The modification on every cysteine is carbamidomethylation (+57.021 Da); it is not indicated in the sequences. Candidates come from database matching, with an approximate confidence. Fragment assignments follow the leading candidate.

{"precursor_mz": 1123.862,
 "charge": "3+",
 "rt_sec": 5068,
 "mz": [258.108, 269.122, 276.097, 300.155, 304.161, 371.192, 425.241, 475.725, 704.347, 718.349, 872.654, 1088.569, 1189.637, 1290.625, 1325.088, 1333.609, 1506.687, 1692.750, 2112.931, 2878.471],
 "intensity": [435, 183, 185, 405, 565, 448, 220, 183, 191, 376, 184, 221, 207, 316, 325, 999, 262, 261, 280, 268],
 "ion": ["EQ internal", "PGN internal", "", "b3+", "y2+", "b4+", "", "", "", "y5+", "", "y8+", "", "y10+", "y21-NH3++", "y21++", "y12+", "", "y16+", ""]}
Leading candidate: LGEAVAYPGNWVYEQWSESDLKEWLDER
Confidence in the match: 90%
Modified residues: none; Chemical formula: C154H217N37O49; Calculated mass: 3368.5626 Da; Bond coverage: 9 of 27; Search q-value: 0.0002; Source protein: Stress response protein ish1 (ASPBRDRAFT_125142, A0A1L9UJN0); Species: Aspergillus brasiliensis; Precursor neutral mass: 3368.564 Da; Stretches of unproven order: L1-E3, V5-Y7, P8-V12, Y13-W16, S17-E18, S19-D20, L21-E23, W24-D26, E27-R28

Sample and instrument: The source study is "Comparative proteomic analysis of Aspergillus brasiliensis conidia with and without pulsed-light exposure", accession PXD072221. Species: Aspergillus brasiliensis CBS 101740. Sample details: strain: CBS 101740; material: conidia; treatment: pulsed light; dose: 1.24 J/cm2. The protease here was trypsin. For these measurements the instrument was Q Exactive HF.